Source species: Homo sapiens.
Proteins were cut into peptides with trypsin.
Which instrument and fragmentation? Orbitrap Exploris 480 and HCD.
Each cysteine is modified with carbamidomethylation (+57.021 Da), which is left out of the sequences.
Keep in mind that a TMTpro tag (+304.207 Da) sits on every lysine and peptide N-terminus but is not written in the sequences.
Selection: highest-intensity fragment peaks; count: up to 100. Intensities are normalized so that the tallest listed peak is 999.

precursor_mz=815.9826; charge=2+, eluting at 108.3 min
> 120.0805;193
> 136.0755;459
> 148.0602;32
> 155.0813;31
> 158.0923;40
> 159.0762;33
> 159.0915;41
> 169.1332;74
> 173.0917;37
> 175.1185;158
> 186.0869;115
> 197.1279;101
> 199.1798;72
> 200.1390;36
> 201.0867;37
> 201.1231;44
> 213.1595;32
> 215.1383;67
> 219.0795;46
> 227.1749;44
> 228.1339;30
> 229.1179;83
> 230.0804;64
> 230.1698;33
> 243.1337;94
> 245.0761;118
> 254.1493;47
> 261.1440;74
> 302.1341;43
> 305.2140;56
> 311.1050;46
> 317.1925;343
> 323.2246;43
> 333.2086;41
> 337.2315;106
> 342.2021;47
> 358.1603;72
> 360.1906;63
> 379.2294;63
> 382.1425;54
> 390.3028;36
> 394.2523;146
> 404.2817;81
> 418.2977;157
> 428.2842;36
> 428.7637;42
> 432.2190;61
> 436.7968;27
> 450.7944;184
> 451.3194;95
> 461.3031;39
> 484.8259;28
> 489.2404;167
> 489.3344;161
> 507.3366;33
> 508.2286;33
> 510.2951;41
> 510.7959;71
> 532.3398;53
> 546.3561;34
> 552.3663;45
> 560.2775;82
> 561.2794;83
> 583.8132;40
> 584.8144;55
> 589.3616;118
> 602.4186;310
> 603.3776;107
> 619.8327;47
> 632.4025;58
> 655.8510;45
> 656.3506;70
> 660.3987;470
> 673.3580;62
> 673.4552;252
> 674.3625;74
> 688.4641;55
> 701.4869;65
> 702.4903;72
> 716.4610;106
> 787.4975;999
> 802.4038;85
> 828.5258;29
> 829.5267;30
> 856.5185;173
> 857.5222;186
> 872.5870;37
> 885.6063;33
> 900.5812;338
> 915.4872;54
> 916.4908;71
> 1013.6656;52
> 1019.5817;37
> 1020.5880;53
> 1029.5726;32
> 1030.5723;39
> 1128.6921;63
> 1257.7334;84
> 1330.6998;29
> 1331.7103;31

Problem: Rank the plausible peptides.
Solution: IAIANIIDEIIE
Probability: 99%

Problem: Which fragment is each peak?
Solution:
ion	m/z
b5	787.4975
b6	900.5812
b3	602.4186
b4	673.4552
b2	489.3344
b1	418.2977
y2-H2O	243.1337
b9	1257.7334
y2	261.1440
internal IDE	358.1603
b8	1128.6921
intact tag	305.2140
b7	1013.6656
internal IID	342.2021
a6	872.5870
a1	390.3028
y1	148.0602

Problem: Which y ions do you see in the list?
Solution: y1 and y2.

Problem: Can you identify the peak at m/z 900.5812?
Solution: mz=900.5812; ion=b6; description=the first 6 residues (IAIANI), charge 1+